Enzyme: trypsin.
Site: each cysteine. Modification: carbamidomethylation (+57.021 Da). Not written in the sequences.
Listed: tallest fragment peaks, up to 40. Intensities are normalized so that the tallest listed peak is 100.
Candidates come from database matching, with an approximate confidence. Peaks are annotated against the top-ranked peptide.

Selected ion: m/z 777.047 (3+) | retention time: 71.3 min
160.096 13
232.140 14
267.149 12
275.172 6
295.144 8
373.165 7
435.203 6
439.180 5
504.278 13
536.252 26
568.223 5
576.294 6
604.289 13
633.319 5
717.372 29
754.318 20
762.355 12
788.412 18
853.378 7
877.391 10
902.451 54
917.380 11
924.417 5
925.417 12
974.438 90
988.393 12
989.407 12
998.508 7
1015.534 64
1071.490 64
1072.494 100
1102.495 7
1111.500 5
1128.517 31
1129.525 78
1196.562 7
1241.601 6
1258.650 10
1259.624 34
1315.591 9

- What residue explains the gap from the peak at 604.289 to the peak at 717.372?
  Observed difference: 113.083. Matching residue: leucine or isoleucine (L/I). Residue mass: 113.084.

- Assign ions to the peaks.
  267.149 internal FF-CO | 275.172 y2+ | 295.144 internal FF | 439.180 internal PPDE | 504.278 y4+ | 536.252 y9++ | 568.223 internal PPDEE | 576.294 a5+ | 604.289 b5+ | 633.319 y5+ | 717.372 b6+ | 762.355 y6+ | 788.412 b7+ | 877.391 y7+ | 902.451 b8+ | 974.438 y8+ | 998.508 b9-NH3+ | 1015.534 b9+ | 1071.490 y9+ | 1111.500 y10-NH3+ | 1128.517 y10+ | 1241.601 b11-NH3+ | 1258.650 b11+

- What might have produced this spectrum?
  1. ATFFHLANIWGPPDEETQQK (high)

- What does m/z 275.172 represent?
  Assignment for m/z 275.172: y2+, i.e. the last 2 residues (QK), charge 1+.

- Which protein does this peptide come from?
  Uncharacterized protein (SMACR_01495, A0A8S8ZLF6), residues 99 to 118.

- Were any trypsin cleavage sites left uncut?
  Zero missed sites.